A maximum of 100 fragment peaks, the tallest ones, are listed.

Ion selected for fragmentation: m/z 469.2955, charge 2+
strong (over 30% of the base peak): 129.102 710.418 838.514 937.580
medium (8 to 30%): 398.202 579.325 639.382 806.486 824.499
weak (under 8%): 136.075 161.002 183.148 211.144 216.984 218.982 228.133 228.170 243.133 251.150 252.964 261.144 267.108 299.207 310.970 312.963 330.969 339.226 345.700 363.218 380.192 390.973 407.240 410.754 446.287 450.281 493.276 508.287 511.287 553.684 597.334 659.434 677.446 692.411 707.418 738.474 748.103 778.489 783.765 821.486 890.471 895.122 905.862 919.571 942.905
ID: VKAKLHEL
Estimated probability: 0.99
Modifications: none
Calculated mass: 936.5757 Da
Error: +0.8 ppm
Intensity explained: 71%
Bonds covered: 7 of 7
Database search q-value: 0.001
Protein: Spectrin alpha chain, non-erythrocytic 1 (SPTAN1, Q13813)
Organism: Homo sapiens
Order not shown by the fragments: none
Peak annotations: 211.14 is b2-17, 228.17 is b2, 243.13 is y2-18, 251.15 is internal LH, 261.14 is y2, 267.11 is internal HE, 299.21 is b3, 339.23 is b6^2, 380.19 is y3-18, 398.20 is y3, 410.75 is y7-18^2, 450.28 is internal AKLH, 493.28 is y4-18, 508.29 is internal KLHE, 511.29 is y4, 639.38 is y5, 659.43 is b6-18, 677.45 is b6, 692.41 is y6-18, 710.42 is y6, 778.49 is a7, 806.49 is b7, 821.49 is y7-17, 838.51 is y7, 937.58 is precursor

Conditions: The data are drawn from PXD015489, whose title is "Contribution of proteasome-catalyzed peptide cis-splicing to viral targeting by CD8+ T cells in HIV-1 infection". Sample origin: Homo sapiens. Recorded for this sample: strain: C8166; material: T cell line cells; treatment: HIV-1 IIIB infection; extract: HLA class I-bound peptides (W6/32 immunoprecipitation). The peptides went into the measurement without being digested by a protease. These spectra were measured on Orbitrap Fusion Lumos.